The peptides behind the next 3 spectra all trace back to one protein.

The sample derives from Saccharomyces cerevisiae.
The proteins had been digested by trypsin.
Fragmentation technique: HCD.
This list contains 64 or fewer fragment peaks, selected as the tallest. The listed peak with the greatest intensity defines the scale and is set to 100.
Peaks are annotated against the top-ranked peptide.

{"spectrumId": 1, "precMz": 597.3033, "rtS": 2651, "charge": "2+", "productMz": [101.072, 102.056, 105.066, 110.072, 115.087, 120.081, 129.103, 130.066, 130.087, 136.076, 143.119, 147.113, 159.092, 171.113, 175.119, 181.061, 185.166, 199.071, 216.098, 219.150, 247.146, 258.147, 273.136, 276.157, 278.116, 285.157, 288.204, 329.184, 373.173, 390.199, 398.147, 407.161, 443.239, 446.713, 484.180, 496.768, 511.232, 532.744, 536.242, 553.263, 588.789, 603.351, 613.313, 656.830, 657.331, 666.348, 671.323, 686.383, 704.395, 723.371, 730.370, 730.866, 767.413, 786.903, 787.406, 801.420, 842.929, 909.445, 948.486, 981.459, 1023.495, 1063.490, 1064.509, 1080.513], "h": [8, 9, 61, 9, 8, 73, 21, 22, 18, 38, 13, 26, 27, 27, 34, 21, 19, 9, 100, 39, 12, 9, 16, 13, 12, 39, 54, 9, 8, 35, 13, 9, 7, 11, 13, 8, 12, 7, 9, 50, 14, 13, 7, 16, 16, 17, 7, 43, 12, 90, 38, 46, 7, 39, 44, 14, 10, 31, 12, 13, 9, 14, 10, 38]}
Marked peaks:
  147.113 y1
  276.157 y2
  390.199 y3
  553.263 y4
  666.348 y5
  723.371 y6
  909.445 y7
  1023.495 y8
  1080.513 y9
  171.113 b2
  285.157 b3
  129.103 y1-H2O
  130.087 y1-NH3
  258.147 y2-H2O
  373.173 y3-NH3
  536.242 y4-NH3
  446.713 y7-NH3 2+
  1063.490 y9-NH3
  511.232 b5-NH3
  143.119 a2
  588.789 parent-NH3 2+
  102.056 immonium E
  136.076 immonium Y
  159.092 immonium W
Candidates, best first:
  LGNWGLYNEK | 99%

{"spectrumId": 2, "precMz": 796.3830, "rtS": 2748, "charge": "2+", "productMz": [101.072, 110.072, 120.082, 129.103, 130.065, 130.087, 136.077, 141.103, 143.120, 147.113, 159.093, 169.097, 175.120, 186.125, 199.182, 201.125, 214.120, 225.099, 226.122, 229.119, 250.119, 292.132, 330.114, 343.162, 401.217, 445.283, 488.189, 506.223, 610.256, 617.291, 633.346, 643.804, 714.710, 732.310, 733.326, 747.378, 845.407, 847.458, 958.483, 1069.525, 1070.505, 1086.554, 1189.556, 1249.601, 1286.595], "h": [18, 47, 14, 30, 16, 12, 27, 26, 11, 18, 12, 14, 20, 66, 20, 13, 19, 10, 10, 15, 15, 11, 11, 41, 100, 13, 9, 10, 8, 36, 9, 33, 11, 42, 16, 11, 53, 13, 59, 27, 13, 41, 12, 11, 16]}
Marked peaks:
  175.120 y1
  401.217 y3
  617.291 y5
  732.310 y6
  845.407 y7
  958.483 y8
  1086.554 y9
  1249.601 y10
  229.119 b2
  343.162 b3
  506.223 b4
  747.378 b6
  1069.525 y9-NH3
  201.125 a2
  292.132 internal YQ
  101.072 immonium Q
  136.077 immonium Y
Candidates, best first:
  LDNYQLLDTDPER | 90%

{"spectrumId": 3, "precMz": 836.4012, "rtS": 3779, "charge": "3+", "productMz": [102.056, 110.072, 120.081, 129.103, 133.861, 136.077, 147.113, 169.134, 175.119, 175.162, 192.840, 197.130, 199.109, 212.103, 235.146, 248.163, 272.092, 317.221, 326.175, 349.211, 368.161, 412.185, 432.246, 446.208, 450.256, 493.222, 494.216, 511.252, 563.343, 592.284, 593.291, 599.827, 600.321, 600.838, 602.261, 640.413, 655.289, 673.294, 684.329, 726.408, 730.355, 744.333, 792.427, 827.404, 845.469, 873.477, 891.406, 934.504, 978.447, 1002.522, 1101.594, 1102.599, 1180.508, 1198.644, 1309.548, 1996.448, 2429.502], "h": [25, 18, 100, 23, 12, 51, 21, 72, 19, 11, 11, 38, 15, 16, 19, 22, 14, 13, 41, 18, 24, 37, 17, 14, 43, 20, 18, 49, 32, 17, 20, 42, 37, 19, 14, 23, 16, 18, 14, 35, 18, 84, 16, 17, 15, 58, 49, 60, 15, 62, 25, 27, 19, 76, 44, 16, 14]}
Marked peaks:
  147.113 y1
  248.163 y2
  349.211 y3
  450.256 y4
  563.343 y5
  726.408 y6
  873.477 y7
  1002.522 y8
  1101.594 y9
  1198.644 y10
  599.827 y10 2+
  368.161 b3
  602.261 b5
  673.294 b6
  744.333 b7
  891.406 b8
  446.208 b8 2+
  978.447 b9
  1180.508 b11
  1309.548 b12
  129.103 y1-H2O
  432.246 y4-H2O
  655.289 b6-H2O
  169.134 internal PV-CO
  197.130 internal PV
  326.175 internal EPV
  102.056 immonium E
  110.072 immonium H
  120.081 immonium F
  136.077 immonium Y
  1102.599 y9 isotope
Candidates, best first:
  TEHFSAAFSSDEPVEFYITTTK | 90%

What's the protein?
Iron-sulfur cluster assembly factor IBA57, mitochondrial (IBA57, P47158).

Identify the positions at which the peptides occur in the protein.
LGNWGLYNEK (114-123), LDNYQLLDTDPER (382-394), TEHFSAAFSSDEPVEFYITTTK (451-472).

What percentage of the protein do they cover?
They account for 45 of the protein's 497 residues (9%).